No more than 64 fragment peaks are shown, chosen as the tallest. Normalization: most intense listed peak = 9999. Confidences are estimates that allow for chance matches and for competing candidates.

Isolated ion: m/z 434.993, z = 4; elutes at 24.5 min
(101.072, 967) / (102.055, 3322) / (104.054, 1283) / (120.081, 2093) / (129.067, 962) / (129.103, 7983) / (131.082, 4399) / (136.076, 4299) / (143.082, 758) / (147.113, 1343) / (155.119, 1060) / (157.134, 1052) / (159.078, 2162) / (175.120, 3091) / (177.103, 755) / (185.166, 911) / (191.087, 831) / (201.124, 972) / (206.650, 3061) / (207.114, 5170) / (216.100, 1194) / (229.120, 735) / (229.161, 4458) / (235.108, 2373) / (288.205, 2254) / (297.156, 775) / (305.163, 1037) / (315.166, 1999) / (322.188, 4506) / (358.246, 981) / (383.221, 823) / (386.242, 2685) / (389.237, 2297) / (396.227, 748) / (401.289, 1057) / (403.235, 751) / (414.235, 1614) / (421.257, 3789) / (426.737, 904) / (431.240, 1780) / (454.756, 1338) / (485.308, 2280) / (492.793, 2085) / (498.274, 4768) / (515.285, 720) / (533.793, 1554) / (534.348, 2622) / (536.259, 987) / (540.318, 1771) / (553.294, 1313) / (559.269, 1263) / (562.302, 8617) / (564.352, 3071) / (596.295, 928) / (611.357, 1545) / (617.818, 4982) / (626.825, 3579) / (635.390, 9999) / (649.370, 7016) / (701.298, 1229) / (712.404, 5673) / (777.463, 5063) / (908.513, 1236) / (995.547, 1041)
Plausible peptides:
1. VKSAVEGASMKDLVFR	99%
Monoisotopic mass: 1735.9291 Da; Source protein: inorganic diphosphatase (ppaC, Q72BJ9); Location: 185-200
Peaks accounted for: 101.072 int(GA-CO), 102.055 E immonium, 104.054 M immonium, 120.081 F immonium, 129.067 int(GA), 131.082 int(SA-CO), 159.078 int(SA), 175.120 y1, 201.124 int(VE-CO), 216.100 int(GAS), 229.120 int(VE), 305.163 y2-NH3, 322.188 y2, 358.246 a4, 386.242 b4, 389.237 y6 2+, 421.257 y3, 454.756 y7 2+, 485.308 b5, 498.274 y8 2+, 533.793 y9 2+, 534.348 y4, 553.294 y10-H2O 2+, 562.302 y10 2+, 617.818 y11-H2O 2+, 626.825 y11 2+, 649.370 y5, 777.463 y6, 908.513 y7, 995.547 y8

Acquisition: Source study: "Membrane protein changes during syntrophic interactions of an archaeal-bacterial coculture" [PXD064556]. Species listed for the study: Nitratidesulfovibrio vulgaris str. Hildenborough and Methanococcus maripaludis S2. Conditions of this sample: material: whole cells; medium: CCMA medium, anaerobic, 37 °C; time: stationary phase. For digestion, trypsin was used. The peptide ions were fragmented by HCD; the mass spectrometer was Orbitrap Exploris 480.